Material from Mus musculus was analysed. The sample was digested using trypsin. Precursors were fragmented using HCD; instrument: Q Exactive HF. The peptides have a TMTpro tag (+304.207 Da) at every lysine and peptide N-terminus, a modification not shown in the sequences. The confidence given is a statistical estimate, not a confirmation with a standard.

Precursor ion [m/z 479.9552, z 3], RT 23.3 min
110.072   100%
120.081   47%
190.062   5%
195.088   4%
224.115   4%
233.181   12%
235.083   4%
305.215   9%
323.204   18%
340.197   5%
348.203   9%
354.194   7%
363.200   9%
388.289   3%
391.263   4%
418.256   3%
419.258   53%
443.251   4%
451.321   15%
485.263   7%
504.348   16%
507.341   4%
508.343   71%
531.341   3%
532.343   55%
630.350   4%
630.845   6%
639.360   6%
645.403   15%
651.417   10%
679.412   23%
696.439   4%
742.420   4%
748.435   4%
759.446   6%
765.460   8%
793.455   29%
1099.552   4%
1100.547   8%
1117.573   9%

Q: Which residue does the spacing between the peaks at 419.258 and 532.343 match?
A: Difference 113.085, in line with leucine or isoleucine (L/I) (residue mass 113.084).

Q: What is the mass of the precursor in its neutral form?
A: 1436.844 Da, calculated as (m/z − 1.00728) × 3.

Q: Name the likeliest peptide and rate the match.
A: NLFNHGK (very high, 99%)

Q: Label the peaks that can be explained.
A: 451.321 (y1) | 508.343 (y2) | 645.403 (y3) | 323.204 (y3²⁺) | 759.446 (y4) | 419.258 (b1) | 532.343 (b2) | 679.412 (b3) | 793.455 (b4) | 742.420 (y4-NH3) | 485.263 (b6-H2O²⁺) | 391.263 (a1) | 504.348 (a2) | 651.417 (a3) | 765.460 (a4) | 195.088 (internal HG) | 110.072 (imm. H) | 120.081 (imm. F) | 305.215 (cleaved tag)

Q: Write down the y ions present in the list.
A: y1, y2, y3 and y4.

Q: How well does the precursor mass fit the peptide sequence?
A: Calc. m/z 479.9535, error +3.6 ppm.